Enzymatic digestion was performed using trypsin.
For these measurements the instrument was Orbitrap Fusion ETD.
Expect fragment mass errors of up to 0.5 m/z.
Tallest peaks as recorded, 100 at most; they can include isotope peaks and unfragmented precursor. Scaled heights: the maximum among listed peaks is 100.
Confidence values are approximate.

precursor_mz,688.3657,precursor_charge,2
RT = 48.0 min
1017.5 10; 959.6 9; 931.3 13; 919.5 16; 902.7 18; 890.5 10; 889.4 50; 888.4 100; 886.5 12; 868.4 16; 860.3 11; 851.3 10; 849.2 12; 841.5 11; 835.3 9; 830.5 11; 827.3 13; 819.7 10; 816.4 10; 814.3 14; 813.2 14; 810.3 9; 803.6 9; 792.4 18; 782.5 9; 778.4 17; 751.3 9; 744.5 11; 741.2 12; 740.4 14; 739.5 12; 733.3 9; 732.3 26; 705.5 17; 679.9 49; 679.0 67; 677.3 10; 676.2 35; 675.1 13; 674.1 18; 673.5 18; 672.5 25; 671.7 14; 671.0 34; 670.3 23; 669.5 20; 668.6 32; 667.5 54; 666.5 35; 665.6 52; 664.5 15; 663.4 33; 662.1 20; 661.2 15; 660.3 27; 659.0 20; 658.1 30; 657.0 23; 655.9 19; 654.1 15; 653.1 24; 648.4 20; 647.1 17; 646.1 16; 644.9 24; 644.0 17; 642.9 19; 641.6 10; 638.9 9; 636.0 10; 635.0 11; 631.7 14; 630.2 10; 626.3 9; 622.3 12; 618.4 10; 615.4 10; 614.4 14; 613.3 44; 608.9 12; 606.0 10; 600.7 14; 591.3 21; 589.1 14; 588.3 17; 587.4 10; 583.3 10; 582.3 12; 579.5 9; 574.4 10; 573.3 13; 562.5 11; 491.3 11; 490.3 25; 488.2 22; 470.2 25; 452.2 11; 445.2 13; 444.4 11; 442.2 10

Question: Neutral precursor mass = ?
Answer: Neutral mass = 2 × (m/z − 1.00728) = 1374.717 Da.

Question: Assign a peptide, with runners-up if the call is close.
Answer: SLGTEPSLTPAFR
Conf.: 0.95

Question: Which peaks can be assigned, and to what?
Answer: 470.2 = b5-18, 488.2 = b5, 490.3 = y4, 491.3 = y4 iso1, 591.3 = y5, 868.4 = b9-18, 886.5 = b9, 888.4 = y8, 889.4 = y8 iso1, 1017.5 = y9

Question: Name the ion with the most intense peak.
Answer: m/z 888.4 is y8: the last 8 residues (PSLTPAFR), charge 1+.